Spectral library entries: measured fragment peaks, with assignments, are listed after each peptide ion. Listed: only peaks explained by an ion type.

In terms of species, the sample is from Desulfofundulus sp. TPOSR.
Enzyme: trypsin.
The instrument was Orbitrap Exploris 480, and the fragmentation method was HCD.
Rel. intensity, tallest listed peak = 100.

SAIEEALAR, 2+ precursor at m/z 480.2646
102.06 6 immonium E
131.08 25 a2
157.13 8 int(AI-CO)
159.08 19 b2
173.09 8 int(EA-CO)
175.12 11 y1
183.08 6 int(EA-H2O)
185.13 5 int(AI)
201.09 11 int(EA)
215.14 12 int(IE-CO)
243.14 10 int(IE)
246.16 5 y2
272.16 7 b3
296.16 5 int(AIE-H2O)
314.17 4 int(AIE)
359.24 6 y3
401.22 4 y7^2
430.28 23 y4
559.32 60 y5
670.36 8 y6-H2O
688.37 100 y6
801.45 33 y7
Match probability: 99%

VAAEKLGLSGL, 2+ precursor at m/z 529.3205
102.06 6 immonium E
143.12 100 a2
171.11 57 b2
201.09 3 int(AE)
201.13 4 int(LS)
242.15 5 b3
242.19 5 int(KL)
258.15 7 y3-H2O
276.16 6 y3
371.19 15 b4
428.25 8 y5-H2O
435.26 25 b9^2
444.27 31 y9^2
446.26 24 y5
499.29 5 b5
520.32 3 precursor-H2O^2
541.34 3 y6-H2O
612.38 10 b6
669.39 4 b7
687.45 22 y7
782.48 6 b8
869.51 13 b9
887.52 83 y9
Match probability: 99%